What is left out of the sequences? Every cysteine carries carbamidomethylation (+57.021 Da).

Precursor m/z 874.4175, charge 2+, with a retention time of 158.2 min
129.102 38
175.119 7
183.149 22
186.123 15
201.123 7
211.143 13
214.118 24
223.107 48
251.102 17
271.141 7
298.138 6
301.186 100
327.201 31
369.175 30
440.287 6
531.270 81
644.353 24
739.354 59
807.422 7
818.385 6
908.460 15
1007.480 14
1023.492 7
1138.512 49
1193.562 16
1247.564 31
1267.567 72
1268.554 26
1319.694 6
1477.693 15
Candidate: VGNPLEDDTYIGPMAR
Match probability: 98%
Monoisotopic mass: 1746.8247 Da
Matched intensity: 52%
Backbone bonds with an ion: 9 of 15
From protein: NAD+-dependent succinate semialdehyde dehydrogenase (sad-II, Q88I50)
Location: 296-311
Organism: Pseudomonas putida
Precursor neutral mass: 1746.820 Da
Order taken from the database: V1-N3, P4-L5, G12-A15
Annotation: a2 (129.102), y1 (175.119), int(PL-28) (183.149), int(PL) (211.143), b3 (271.141), y5 (531.270), y6 (644.353), y13(2+) (739.354), y7 (807.422), y8 (908.460), y9 (1023.492), y10 (1138.512), y11 (1267.567), y13 (1477.693)

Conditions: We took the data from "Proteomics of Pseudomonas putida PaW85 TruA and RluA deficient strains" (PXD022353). The origin of the sample is Pseudomonas putida KT2440. Recorded for this sample: strain: PaW85 (KT2440 isogenic); material: whole cells; genotype: rluA deletion; medium: M9 glucose + casamino acids; time: mid-log phase. The sample was digested using trypsin. Spectra were acquired on LTQ Orbitrap XL.